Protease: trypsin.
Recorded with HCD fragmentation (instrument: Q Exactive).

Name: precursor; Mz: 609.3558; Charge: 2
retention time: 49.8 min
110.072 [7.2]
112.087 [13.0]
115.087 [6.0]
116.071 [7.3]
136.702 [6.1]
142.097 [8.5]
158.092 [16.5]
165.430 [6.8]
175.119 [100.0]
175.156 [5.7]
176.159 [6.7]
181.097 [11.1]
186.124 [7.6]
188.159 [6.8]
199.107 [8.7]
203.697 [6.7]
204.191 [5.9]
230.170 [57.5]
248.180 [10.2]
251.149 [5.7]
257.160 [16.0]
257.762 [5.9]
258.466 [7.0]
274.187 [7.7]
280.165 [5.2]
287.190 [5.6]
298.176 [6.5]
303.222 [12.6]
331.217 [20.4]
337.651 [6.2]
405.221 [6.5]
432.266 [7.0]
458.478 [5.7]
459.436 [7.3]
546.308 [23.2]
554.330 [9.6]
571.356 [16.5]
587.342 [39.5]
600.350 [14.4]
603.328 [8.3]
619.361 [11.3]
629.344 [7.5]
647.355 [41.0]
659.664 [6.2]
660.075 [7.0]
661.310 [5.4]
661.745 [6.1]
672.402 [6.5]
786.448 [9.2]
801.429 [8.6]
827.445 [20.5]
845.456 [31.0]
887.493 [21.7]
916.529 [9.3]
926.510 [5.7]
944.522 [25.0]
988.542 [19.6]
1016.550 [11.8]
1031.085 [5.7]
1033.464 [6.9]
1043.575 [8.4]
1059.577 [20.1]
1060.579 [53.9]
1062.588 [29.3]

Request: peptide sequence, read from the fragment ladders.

The precursor, m/z 609.3558 with charge state 2+, has neutral mass 1216.697 Da.

Reading the y ions from the C-terminus, with water plus a proton (19.018) as the start:
y1 175.119: +156.101 = R
y2 274.187: +99.068 = V
y ion 571.356: +297.169 = a gap that this step does not resolve
y ion 672.402: +101.046 = T
y ion 786.448: +114.046 = N
y ion 887.493: +101.045 = T
Mass difference, last y ion to MH+: 330.21 = T with the terminal +229.16

b ions: N-terminus first, starting mass one proton (1.007):
b1 331.217: +330.210 = T with the terminal +229.16
b2 432.266: +101.049 = T
b3 546.308: +114.042 = N
b4 647.355: +101.047 = T
b6 845.456: +198.101 = a gap consistent with P + T
b7 944.522: +99.066 = V
From the final b ion to the whole peptide (MH+ minus water): 255.17 = a gap consistent with R + V

Sequence with mass gaps: (tmt)-TTNT<gap 198.101>VVR.

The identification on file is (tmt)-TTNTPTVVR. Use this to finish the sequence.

198.101 = PT (calculated 198.100)
Peptide mass: 1216.698 Da (calculated).

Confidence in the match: 99%
What each peak is:
mz,ion
175.119,y1+
274.187,y2+
571.356,y5+
672.402,y6+
786.448,y7+
887.493,y8+
331.217,b1+
432.266,b2+
546.308,b3+
647.355,b4+
845.456,b6+
944.522,b7+
158.092,y1-NH3+
257.160,y2-NH3+
554.330,y5-NH3+
629.344,b4-H2O+
827.445,b6-H2O+
926.510,b7-H2O+
303.222,a1+
619.361,a4+
916.529,a7+
600.350,precursor-H2O++
181.097,int TP-H2O
199.107,int TP
280.165,int PTV-H2O
298.176,int PTV
112.087,immonium R-NH3
230.170,tag ion